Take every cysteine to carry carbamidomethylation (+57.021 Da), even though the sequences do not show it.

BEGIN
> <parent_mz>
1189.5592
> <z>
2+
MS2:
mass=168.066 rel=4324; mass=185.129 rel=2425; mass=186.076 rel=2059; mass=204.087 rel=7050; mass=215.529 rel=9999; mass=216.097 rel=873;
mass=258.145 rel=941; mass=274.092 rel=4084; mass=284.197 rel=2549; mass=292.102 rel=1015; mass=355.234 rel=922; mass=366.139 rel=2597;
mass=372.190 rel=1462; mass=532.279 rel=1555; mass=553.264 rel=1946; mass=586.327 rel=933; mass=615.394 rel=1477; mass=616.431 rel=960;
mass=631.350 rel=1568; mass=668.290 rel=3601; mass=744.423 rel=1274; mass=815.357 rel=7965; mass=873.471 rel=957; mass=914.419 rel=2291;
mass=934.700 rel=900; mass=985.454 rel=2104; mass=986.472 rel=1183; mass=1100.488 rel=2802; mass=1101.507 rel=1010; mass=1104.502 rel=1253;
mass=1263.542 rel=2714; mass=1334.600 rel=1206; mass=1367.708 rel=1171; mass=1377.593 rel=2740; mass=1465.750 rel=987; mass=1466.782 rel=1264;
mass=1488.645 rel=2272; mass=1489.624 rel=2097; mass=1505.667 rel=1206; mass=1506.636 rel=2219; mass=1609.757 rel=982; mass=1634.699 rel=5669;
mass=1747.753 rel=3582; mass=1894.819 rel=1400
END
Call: ALVAEFLEQNYDAVFDNYEK (very high)
Modifications: none
Chemical formula: C109H156N24O36
Precursor mass error: -3.2 ppm
Intensity explained: 49%
Species: Danio rerio
Measured neutral mass: 2377.104 Da
Residues the ladder does not order: A1-L2, N17-K20
Ions assigned:
| m/z | ion |
|---|---|
| 815.357 | y6 |
| 1634.699 | y13 |
| 668.290 | y5 |
| 1747.753 | y14 |
| 1100.488 | y9 |
| 1377.593 | y11 |
| 1263.542 | y10 |
| 284.197 | b3 |
| 185.129 | b2 |
| 914.419 | y7 |
| 1488.645 | y12-NH3 |
| 985.454 | y8 |
| 553.264 | y4 |
| 631.350 | b6 |
| 1894.819 | y15 |
| 744.423 | b7 |
| 1505.667 | y12 |
| 873.471 | b8 |
| 258.145 | y2-H2O |
| 355.234 | b4 |

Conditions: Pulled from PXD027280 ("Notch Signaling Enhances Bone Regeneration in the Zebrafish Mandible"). The sample under study is from Danio rerio. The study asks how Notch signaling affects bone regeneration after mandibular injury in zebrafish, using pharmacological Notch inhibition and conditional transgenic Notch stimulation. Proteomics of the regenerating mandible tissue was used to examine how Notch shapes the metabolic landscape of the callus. Homogenized mandible tissue protein (200 µg) digested by FASP with LysC and trypsin, C18 desalted; nanoUPLC 180 min reversed-phase gradient on Q Exactive HF, positive ESI, Top15 data-dependent HCD. The sample: material: regenerating mandible tissue. Digestion of the proteins employed trypsin. Recorded on Q Exactive HF. The software merged each recognised isotope cluster into one peak at charge 1.